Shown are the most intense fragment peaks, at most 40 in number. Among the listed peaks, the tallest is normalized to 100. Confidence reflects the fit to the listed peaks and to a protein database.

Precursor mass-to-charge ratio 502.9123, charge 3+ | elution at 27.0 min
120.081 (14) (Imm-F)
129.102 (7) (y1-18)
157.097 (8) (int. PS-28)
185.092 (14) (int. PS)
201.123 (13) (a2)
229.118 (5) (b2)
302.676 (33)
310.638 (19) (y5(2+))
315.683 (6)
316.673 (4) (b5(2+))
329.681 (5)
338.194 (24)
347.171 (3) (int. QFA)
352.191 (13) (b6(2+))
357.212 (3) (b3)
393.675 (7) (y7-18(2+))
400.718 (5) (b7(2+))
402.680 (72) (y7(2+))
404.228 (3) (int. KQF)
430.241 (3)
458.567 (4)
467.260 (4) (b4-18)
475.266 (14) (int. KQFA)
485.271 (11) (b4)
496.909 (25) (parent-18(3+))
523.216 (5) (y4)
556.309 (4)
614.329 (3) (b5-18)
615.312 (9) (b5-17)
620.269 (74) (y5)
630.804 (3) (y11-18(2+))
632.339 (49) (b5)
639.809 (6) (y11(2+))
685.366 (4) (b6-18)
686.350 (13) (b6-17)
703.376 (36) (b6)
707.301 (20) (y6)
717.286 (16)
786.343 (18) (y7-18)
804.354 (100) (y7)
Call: DLKQFAPSPSC[Carbamidomethyl]EK
Estimated confidence: high
Could also be: nothing close
PTMs: carbamidomethylation on C11
Chemical formula: C65H103N17O22S
Calculated mass: 1505.7184 Da
Error: -2.2 ppm
Bonds covered: 8 of 12
Neutral mass: 1505.715 Da

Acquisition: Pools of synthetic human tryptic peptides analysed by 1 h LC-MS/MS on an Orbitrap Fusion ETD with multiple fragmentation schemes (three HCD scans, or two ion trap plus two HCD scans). Experimental condition: run type: standard. Fragmented by HCD. The peptides are synthetic standards.